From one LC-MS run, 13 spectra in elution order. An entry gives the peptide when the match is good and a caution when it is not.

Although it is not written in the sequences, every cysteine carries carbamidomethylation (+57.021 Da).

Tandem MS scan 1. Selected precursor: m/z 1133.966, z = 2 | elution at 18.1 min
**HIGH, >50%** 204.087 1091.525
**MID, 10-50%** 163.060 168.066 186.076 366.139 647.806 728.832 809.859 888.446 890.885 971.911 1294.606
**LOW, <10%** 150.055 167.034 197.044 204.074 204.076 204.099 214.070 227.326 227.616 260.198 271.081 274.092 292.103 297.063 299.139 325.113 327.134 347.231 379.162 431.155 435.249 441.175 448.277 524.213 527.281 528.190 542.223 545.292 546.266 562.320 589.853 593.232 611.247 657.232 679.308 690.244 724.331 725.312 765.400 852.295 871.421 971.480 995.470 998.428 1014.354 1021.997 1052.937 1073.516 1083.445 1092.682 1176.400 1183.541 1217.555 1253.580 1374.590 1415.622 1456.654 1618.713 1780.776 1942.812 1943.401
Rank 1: none found
Observed mass: 2265.917 Da

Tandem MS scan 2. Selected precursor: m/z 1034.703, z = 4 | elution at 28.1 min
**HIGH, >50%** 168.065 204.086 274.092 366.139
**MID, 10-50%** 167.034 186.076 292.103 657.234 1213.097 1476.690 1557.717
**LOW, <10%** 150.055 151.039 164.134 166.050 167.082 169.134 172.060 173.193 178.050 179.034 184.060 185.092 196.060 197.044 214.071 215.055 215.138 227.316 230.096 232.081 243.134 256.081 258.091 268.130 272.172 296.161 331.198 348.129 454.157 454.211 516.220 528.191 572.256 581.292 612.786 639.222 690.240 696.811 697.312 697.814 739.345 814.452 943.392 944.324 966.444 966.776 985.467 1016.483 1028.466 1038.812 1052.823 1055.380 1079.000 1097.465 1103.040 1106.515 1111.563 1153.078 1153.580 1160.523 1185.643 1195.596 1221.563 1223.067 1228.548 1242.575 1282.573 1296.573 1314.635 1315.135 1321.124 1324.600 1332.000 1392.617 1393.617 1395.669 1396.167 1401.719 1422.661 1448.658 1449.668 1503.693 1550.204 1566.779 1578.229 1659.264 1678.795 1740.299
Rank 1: LETTVN(+1913.68)YTDSQRPICLPSK - high
Modified residues: an N-glycan of composition HexNAc4Hex5NeuAc1 on N6
Theoretical neutral mass: 4134.7819 Da
Observed mass: 4134.783 Da
Ions assigned:
331.198: y(3)
814.452: y(7)
1185.643: y(10)
1401.719: y(12)
243.134: b(2)
215.138: a(2)
168.065: oxonium HexNAc-2H2O
186.076: oxonium HexNAc-H2O
204.086: oxonium HexNAc
274.092: oxonium NeuAc-H2O
292.103: oxonium NeuAc
366.139: oxonium HexHexNAc
528.191: oxonium Hex2HexNAc
657.234: oxonium HexHexNAcNeuAc
1038.812: Y5 3+
1111.563: Y0 2+
1213.097: Y1 2+
1314.635: Y2 2+
1395.669: Y3 2+
1476.690: Y4 2+
1557.717: Y5 2+
167.082: internal-PS-H2O
185.092: internal-PS
1315.135: Y2 2+ isotope
1396.167: Y3 2+ isotope

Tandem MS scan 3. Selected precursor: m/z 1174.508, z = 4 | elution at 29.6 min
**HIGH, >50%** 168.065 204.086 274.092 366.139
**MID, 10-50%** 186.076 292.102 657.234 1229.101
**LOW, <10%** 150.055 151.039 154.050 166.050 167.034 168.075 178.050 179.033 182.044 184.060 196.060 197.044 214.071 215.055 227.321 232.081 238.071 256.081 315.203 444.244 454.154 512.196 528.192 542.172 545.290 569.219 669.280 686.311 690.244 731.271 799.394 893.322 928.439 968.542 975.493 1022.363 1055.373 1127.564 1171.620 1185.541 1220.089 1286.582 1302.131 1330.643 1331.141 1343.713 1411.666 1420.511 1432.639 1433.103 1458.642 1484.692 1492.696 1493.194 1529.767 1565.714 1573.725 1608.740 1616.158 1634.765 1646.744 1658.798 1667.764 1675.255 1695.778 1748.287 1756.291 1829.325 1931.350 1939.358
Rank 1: ADGTVNQIEGEATPVNLTEPAK, glycosylated (about 2441 Da of glycan, composition uncertain) - high
Observed mass: 4694.003 Da
Ions assigned:
315.203: y(3)
444.244: y(4)
545.290: y(5)
968.542: y(9)
686.311: b(7)
799.394: b(8)
928.439: b(9)
1185.541: b(12)
1286.582: b(13)
669.280: b(7)-NH3
168.065: oxonium HexNAc-2H2O
186.076: oxonium HexNAc-H2O
204.086: oxonium HexNAc
274.092: oxonium NeuAc-H2O
292.102: oxonium NeuAc
366.139: oxonium HexHexNAc
528.192: oxonium Hex2HexNAc
657.234: oxonium HexHexNAcNeuAc
1127.564: Y0 2+
1229.101: Y1 2+
1330.643: Y2 2+
1411.666: Y3 2+
1492.696: Y4 2+
1573.725: Y5 2+
1331.141: Y2 2+ isotope
1493.194: Y4 2+ isotope

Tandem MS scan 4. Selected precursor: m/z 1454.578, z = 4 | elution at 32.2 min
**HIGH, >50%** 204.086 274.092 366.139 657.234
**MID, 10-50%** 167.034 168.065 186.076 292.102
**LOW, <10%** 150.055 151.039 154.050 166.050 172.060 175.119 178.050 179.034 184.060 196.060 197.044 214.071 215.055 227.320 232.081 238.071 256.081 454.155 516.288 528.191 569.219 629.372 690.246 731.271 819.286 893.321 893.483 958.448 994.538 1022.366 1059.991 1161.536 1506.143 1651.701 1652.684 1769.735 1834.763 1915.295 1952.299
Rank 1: QDQCIYNTTYLNVQR carrying about 3899 Da of N-glycan of unsettled composition - high
Observed mass: 5814.283 Da
Ions assigned:
175.119: y(1)
516.288: y(4)
629.372: y(5)
893.483: y(7)
994.538: y(8)
168.065: oxonium HexNAc-2H2O
186.076: oxonium HexNAc-H2O
204.086: oxonium HexNAc
274.092: oxonium NeuAc-H2O
292.102: oxonium NeuAc
366.139: oxonium HexHexNAc
528.191: oxonium Hex2HexNAc
657.234: oxonium HexHexNAcNeuAc
958.448: Y0 2+
1059.991: Y1 2+
1161.536: Y2 2+

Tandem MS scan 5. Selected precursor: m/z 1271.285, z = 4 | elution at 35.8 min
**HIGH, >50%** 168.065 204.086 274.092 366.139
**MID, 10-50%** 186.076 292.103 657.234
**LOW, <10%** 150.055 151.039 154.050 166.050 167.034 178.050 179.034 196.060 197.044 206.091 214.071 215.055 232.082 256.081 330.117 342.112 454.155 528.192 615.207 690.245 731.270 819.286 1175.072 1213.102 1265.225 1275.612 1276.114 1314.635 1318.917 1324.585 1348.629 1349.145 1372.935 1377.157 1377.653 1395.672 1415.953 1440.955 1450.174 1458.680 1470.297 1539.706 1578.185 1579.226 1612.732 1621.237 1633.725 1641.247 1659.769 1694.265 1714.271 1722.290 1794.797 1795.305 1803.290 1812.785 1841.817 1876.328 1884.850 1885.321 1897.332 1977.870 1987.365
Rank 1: none found
Observed mass: 5081.111 Da

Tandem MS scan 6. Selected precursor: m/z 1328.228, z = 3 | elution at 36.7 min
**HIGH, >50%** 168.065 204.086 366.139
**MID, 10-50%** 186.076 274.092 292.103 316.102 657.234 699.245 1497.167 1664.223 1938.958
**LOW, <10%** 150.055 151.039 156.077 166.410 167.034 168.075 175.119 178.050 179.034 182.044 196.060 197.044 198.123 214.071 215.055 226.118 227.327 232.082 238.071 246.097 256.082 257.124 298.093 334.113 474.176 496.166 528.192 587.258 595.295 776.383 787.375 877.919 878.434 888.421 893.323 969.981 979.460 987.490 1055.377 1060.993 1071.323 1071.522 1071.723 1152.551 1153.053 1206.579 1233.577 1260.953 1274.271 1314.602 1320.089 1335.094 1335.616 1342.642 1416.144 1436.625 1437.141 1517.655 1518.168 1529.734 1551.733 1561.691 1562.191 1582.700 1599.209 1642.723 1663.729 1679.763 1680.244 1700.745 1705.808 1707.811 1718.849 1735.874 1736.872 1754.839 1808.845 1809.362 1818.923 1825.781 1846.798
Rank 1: ALPQPQN(+2245.80)VTSLLGCTH selected as M+1 - high
Modified residues: an N-glycan of composition HexNAc5Hex4NeuAc2 on N7
Theoretical neutral mass: 3980.6713 Da
Observed mass: 3981.662 Da (M+1 peak)
Ions assigned:
156.077: y(1)
257.124: y(2)
474.176: y(4)
587.258: y(5)
787.375: y(7)
888.421: y(8)
987.490: y(9)
776.383: y(14) 2+
168.065: oxonium HexNAc-2H2O
186.076: oxonium HexNAc-H2O
204.086: oxonium HexNAc
274.092: oxonium NeuAc-H2O
292.103: oxonium NeuAc
366.139: oxonium HexHexNAc
528.192: oxonium Hex2HexNAc
657.234: oxonium HexHexNAcNeuAc
969.981: Y1 2+
1071.522: Y2 2+
1152.551: Y3 2+
1233.577: Y4 2+
1314.602: Y5 2+
1735.874: Y0
1938.958: Y1
198.123: internal-PQ-CO
226.118: internal-PQ
1153.053: Y3 2+ isotope
1736.872: Y0 isotope

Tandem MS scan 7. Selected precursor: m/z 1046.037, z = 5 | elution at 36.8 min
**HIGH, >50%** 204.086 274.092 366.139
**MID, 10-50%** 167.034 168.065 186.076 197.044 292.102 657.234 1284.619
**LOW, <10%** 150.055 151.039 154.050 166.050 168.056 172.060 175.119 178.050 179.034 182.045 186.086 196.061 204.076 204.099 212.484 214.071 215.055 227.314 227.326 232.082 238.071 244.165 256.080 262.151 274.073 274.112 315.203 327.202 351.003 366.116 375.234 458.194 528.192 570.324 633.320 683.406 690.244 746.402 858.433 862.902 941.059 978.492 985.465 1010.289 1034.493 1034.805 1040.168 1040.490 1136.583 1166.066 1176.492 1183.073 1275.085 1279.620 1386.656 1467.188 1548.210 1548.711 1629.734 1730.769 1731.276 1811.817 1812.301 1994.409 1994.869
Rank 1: AALAAFNAQNN(+2861.00)GSNFQLEEISR - high
Modified residues: an N-glycan of composition HexNAc5Hex6NeuAc3 on N11
Theoretical neutral mass: 5225.1459 Da
Observed mass: 5225.149 Da
Ions assigned:
175.119: y(1)
262.151: y(2)
375.234: y(3)
633.320: y(5)
746.402: y(6)
1279.620: y(11)
327.202: b(4)
858.433: b(9)
168.065: oxonium HexNAc-2H2O
186.076: oxonium HexNAc-H2O
204.086: oxonium HexNAc
274.092: oxonium NeuAc-H2O
292.102: oxonium NeuAc
366.139: oxonium HexHexNAc
528.192: oxonium Hex2HexNAc
657.234: oxonium HexHexNAcNeuAc
1183.073: Y0 2+
1284.619: Y1 2+
1467.188: Y3 2+
1548.210: Y4 2+
186.086: internal-NA

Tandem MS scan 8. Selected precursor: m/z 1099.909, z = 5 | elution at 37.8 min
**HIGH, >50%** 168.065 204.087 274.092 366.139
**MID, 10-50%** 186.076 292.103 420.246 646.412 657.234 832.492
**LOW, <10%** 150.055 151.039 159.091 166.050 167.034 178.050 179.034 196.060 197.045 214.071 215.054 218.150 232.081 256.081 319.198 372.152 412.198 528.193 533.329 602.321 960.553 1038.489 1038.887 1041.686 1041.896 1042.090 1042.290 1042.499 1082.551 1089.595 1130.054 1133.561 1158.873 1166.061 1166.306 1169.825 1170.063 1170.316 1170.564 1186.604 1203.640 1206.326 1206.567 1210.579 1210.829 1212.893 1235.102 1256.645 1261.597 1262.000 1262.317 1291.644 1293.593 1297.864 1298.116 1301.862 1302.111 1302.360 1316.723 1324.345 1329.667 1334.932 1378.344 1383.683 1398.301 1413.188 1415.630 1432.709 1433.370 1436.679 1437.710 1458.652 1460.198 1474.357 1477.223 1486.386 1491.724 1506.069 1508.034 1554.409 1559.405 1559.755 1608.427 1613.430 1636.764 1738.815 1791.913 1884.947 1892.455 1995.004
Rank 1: no confident match
Observed mass: 5494.509 Da

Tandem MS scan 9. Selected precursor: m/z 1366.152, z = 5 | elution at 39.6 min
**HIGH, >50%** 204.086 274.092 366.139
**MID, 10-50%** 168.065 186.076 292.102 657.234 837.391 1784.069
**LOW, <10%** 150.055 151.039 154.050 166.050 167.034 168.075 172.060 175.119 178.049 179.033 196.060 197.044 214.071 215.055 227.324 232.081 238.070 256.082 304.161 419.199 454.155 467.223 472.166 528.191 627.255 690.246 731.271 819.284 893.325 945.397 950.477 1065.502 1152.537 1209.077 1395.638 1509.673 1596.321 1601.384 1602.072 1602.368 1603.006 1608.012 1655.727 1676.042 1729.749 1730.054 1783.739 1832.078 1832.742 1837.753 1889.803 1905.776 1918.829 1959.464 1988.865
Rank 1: LNDTLDYECHDGYESNTGSTTGSIVCGYNGWSDLPICYER plus an N-glycan near 2206 Da; its composition is open, taking the precursor as the M+2 isotope peak - high
Observed mass: 6825.724 Da
Ions assigned:
175.119: y(1)
304.161: y(2)
467.223: y(3)
627.255: y(4)
837.391: y(6)
419.199: y(6) 2+
950.477: y(7)
1065.502: y(8)
1152.537: y(9)
1395.638: y(11)
1509.673: y(12)
1729.749: y(14)
1889.803: y(15)
945.397: y(15) 2+
1988.865: y(16)
1655.727: y(13)-NH3
168.065: oxonium HexNAc-2H2O
186.076: oxonium HexNAc-H2O
204.086: oxonium HexNAc
274.092: oxonium NeuAc-H2O
292.102: oxonium NeuAc
366.139: oxonium HexHexNAc
528.191: oxonium Hex2HexNAc
657.234: oxonium HexHexNAcNeuAc
1608.012: Y1 3+
1783.739: Y4 3+
1837.753: Y5 3+
1784.069: Y4 3+ isotope

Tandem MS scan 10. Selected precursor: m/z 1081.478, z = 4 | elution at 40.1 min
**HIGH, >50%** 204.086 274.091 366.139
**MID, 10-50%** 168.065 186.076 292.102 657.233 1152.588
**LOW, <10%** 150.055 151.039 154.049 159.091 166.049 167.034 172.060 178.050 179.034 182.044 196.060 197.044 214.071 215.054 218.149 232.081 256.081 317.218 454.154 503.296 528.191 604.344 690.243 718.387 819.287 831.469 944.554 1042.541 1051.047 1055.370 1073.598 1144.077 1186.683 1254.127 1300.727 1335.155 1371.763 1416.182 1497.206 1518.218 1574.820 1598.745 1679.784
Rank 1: VLSNNSDANLELINTWVAK carrying about 2222 Da of N-glycan of unsettled composition - high
Observed mass: 4321.883 Da
Ions assigned:
218.149: y(2)
317.218: y(3)
503.296: y(4)
604.344: y(5)
718.387: y(6)
831.469: y(7)
944.554: y(8)
1073.598: y(9)
1186.683: y(10)
1300.727: y(11)
1371.763: y(12)
168.065: oxonium HexNAc-2H2O
186.076: oxonium HexNAc-H2O
204.086: oxonium HexNAc
274.091: oxonium NeuAc-H2O
292.102: oxonium NeuAc
366.139: oxonium HexHexNAc
528.191: oxonium Hex2HexNAc
657.233: oxonium HexHexNAcNeuAc
1051.047: Y0 2+
1152.588: Y1 2+
1254.127: Y2 2+
1335.155: Y3 2+
1416.182: Y4 2+
1497.206: Y5 2+
159.091: Imm-W

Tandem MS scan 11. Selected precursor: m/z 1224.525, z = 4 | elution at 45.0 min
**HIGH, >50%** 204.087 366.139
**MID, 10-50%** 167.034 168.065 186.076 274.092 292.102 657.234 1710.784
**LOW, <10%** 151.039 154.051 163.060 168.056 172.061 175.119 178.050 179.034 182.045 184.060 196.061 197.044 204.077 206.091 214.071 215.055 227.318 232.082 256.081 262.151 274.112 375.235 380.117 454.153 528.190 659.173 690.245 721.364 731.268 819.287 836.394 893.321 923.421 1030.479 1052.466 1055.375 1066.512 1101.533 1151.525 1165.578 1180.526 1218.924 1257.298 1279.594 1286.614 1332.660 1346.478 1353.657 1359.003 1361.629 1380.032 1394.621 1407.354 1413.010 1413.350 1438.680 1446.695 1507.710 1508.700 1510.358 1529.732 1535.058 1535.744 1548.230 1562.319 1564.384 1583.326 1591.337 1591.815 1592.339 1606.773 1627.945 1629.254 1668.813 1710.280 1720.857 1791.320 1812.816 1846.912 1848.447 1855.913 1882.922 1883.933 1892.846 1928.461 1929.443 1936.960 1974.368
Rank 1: VEN(+2204.77)TTVYYLVLDVQESDCSVLSR selected as M+1 - high
Modified residues: an N-glycan of composition HexNAc4Hex5NeuAc2 on N3
Theoretical neutral mass: 4893.0677 Da
Observed mass: 4894.071 Da (M+1 peak)
Ions assigned:
175.119: y(1)
262.151: y(2)
375.235: y(3)
721.364: y(6)
836.394: y(7)
923.421: y(8)
1052.466: y(9)
1180.526: y(10)
1279.594: y(11)
1394.621: y(12)
1507.710: y(13)
1606.773: y(14)
1882.922: y(16)
1286.614: y(22)-H2O 2+
1066.512: b(9)-NH3
1165.578: b(10)-NH3
168.065: oxonium HexNAc-2H2O
186.076: oxonium HexNAc-H2O
204.087: oxonium HexNAc
274.092: oxonium NeuAc-H2O
292.102: oxonium NeuAc
366.139: oxonium HexHexNAc
528.190: oxonium Hex2HexNAc
657.234: oxonium HexHexNAcNeuAc
1446.695: Y1 2+
1548.230: Y2 2+
1629.254: Y3 2+
1710.280: Y4 2+
1791.320: Y5 2+
1710.784: Y4 2+ isotope
1883.933: y(16) isotope

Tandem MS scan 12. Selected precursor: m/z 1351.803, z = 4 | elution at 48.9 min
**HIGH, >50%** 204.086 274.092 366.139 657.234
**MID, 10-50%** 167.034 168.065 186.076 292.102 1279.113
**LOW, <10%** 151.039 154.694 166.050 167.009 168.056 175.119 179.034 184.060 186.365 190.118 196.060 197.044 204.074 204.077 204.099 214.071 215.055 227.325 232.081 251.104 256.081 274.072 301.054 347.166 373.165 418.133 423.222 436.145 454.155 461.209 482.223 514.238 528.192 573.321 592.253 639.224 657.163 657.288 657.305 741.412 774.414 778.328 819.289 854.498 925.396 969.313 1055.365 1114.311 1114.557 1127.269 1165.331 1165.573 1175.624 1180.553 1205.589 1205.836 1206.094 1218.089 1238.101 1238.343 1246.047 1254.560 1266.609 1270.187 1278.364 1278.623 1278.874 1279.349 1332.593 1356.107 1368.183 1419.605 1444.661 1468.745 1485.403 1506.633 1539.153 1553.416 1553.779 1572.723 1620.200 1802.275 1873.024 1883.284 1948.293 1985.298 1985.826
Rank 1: QLEEFLNQSSPFYFWMNGDR plus an N-glycan near 2895 Da; its composition is open, taking the precursor as the M+1 isotope peak - high
Observed mass: 5403.183 Da
Ions assigned:
175.119: y(1)
347.166: y(3)
461.209: y(4)
592.253: y(5)
778.328: y(6)
925.396: y(7)
1332.593: y(10)
1419.605: y(11)
1506.633: y(12)
482.223: b(4)-H2O
168.065: oxonium HexNAc-2H2O
186.076: oxonium HexNAc-H2O
204.086: oxonium HexNAc
274.092: oxonium NeuAc-H2O
292.102: oxonium NeuAc
366.139: oxonium HexHexNAc
528.192: oxonium Hex2HexNAc
657.234: oxonium HexHexNAcNeuAc
1254.560: Y0 2+
1356.107: Y1 2+

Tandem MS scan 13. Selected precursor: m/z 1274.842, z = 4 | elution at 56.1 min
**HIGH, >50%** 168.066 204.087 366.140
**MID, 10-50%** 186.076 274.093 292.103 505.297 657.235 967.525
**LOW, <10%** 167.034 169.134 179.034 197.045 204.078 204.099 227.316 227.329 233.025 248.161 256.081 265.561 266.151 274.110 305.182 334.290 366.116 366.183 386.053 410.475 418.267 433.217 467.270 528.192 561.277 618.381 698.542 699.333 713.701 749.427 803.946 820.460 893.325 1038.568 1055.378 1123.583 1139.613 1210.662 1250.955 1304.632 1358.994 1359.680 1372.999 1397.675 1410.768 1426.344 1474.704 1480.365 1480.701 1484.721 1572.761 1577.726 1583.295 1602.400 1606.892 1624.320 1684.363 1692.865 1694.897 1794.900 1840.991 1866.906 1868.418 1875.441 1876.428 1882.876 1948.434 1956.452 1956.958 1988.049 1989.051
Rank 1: QLAHQSN(+1913.68)STNIFFSPVSIATAFAMLSLGTK selected as M+1 - high
Modified residues: an N-glycan of composition HexNAc4Hex5NeuAc1 on N7
Theoretical neutral mass: 5094.3048 Da
Observed mass: 5095.339 Da (M+1 peak)
Ions assigned:
248.161: y(2)
305.182: y(3)
418.267: y(4)
505.297: y(5)
618.381: y(6)
749.427: y(7)
820.460: y(8)
967.525: y(9)
1038.568: y(10)
1139.613: y(11)
1210.662: y(12)
1410.768: y(14)
1606.892: y(16)
803.946: y(16) 2+
1840.991: y(18)
1988.049: y(19)
433.217: b(4)-NH3
561.277: b(5)-NH3
168.066: oxonium HexNAc-2H2O
186.076: oxonium HexNAc-H2O
204.087: oxonium HexNAc
274.093: oxonium NeuAc-H2O
292.103: oxonium NeuAc
366.140: oxonium HexHexNAc
528.192: oxonium Hex2HexNAc
657.235: oxonium HexHexNAcNeuAc
1304.632: Y4 3+
1692.865: Y1 2+
1875.441: Y3 2+
1956.452: Y4 2+
1956.958: Y4 2+ isotope
1989.051: y(19) isotope

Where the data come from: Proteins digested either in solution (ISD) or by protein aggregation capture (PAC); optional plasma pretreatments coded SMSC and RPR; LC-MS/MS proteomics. Experimental condition: material: plasma. Enzyme: trypsin. Peptide fragmentation: HCD.